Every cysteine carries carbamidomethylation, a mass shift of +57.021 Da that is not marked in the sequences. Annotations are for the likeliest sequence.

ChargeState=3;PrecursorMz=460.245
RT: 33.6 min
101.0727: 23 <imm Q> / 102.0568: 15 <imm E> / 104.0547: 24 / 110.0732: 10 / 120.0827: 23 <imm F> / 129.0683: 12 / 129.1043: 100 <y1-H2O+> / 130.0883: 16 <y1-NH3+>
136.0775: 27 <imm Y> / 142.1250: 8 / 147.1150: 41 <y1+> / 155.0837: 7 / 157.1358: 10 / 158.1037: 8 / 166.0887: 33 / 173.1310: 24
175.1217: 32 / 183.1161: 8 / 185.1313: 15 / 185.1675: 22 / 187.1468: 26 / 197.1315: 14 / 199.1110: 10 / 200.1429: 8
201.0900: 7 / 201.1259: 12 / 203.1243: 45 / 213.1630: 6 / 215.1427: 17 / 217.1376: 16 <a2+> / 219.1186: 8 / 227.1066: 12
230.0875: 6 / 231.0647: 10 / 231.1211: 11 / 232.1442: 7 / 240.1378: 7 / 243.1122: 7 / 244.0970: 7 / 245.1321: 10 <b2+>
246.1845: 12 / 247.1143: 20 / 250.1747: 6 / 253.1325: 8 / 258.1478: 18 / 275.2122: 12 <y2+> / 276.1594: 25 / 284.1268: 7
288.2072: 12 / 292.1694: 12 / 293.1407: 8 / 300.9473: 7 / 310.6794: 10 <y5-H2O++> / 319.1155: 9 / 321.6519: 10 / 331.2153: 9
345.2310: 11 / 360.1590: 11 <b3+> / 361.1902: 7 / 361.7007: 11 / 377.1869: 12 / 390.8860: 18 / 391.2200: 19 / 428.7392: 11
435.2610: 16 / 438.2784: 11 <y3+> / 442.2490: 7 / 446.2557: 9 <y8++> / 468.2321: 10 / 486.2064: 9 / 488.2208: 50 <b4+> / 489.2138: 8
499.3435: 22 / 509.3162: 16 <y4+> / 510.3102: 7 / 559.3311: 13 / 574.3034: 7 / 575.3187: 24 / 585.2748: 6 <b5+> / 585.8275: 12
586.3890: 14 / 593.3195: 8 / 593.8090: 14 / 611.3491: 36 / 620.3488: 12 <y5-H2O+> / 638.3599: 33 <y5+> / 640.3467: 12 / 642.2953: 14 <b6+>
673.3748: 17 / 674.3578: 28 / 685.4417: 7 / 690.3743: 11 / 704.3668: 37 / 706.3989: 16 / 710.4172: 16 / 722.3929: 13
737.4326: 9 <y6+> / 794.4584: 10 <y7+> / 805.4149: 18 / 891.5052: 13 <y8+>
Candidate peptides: {"PFDQPGVEAYKK": "very high"}
PTMs: none
Molecular formula: C64H95N15O19
Monoisotopic mass: 1377.6929 Da
Backbone bonds with an ion: 10 of 11
Observed mass: 1377.713 Da
Peptide ends: one end was not made by the enzyme

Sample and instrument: The protease used was trypsin. Instrument: Q Exactive HF-X; fragmentation: HCD.